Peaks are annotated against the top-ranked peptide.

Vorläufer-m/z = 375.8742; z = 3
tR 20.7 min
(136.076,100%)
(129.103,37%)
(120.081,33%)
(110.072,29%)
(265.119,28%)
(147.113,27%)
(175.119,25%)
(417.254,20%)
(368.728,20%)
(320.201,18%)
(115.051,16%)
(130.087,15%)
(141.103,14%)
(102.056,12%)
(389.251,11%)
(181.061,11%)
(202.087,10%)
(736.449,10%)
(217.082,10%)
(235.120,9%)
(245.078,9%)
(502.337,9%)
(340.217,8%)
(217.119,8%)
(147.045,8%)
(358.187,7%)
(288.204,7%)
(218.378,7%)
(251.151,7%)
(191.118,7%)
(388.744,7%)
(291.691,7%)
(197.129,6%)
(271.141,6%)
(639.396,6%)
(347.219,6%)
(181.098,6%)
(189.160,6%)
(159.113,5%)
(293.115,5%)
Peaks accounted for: {"imm(E)": 102.06, "imm(H)": 110.07, "y1-H2O": 129.10, "y1-NH3": 130.09, "imm(Y)": 136.08, "y1": 147.11, "int(PH)": 235.12, "int(HI)": 251.15, "a2": 265.12, "b2": 293.12, "y4++": 320.20, "y5++": 368.73, "y2": 389.25, "y6++": 417.25, "y3": 502.34, "y4": 639.40, "y5": 736.45}
Candidate peptides: {"YEPPHIK(+114.04)K": "99%"}
Elemental formula: C52H80N14O14 | Calculated monoisotopic mass: 1124.5978 Da | Bond coverage: 6 of 7 | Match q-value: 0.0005 | Protein match: Structural maintenance of chromosomes protein 1A (SMC1A, Q14683) | Protein positions: 600-607 | Organism: Homo sapiens | Order not shown by the fragments: Y1-E2

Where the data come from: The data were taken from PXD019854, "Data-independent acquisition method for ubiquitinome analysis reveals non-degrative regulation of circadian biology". Species: Homo sapiens. The sample: strain: U2OS; material: cells; treatment: MG132 (proteasome inhibitor); dose: 10 µM; time: 4 h; medium: DMEM with 10% fetal bovine serum; extract: diGly (K-ε-GG) antibody enrichment; fraction: pool P2. Peptides were produced with trypsin as the protease. The mass spectrometer used was Q Exactive, with HCD as the fragmentation method.